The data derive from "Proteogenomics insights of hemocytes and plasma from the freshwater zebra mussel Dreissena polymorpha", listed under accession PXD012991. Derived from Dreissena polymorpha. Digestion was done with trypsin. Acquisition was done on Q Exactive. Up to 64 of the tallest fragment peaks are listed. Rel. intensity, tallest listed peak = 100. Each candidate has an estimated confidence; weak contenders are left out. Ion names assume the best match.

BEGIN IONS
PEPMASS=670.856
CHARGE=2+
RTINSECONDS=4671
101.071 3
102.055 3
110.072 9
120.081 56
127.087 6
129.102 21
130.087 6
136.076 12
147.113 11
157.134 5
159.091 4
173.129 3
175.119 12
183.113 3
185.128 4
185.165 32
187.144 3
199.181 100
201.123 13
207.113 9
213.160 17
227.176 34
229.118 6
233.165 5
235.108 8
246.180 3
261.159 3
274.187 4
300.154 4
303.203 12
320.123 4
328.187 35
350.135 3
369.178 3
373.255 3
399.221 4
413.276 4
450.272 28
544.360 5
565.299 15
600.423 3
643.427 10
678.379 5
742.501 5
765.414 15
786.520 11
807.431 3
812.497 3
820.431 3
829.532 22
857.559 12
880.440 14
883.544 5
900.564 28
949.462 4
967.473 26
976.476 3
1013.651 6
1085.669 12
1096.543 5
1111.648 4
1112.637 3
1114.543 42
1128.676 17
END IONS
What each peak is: {"y1 +K": 147.113, "y2 +V": 246.180, "y3 +G": 303.203, "y4 +F": 450.272, "y5 +D": 565.299, "y6 +I": 678.379, "y7 +S": 765.414, "y8 +D": 880.440, "y9 +S": 967.473, "y10 +F": 1114.543, "b2 +LI": 227.176, "y1-H2O": 129.102, "y1-NH3": 130.087, "y9-H2O": 949.462, "a2": 199.181, "int(SI-CO)": 173.129, "int(SI-H2O)": 183.113, "int(SI)": 201.123, "int(FS-CO)": 207.113, "int(ID)": 229.118, "int(IF-CO)": 233.165, "int(FS)": 235.108, "int(IF)": 261.159, "int(DFG)": 320.123, "int(FSD)": 350.135, "imm F": 120.081}
Best match: LIFSDSIDFGVK 0.99
Calculated mass: 1339.7024 Da; Share of listed intensity explained: 58%; Bonds covered: 10 of 11; From protein: Uncharacterized protein (DPMN_114026, A0A9D4KJ51); Location: 848-859; Protein's organism: Dreissena polymorpha; Measured neutral mass: 1339.697 Da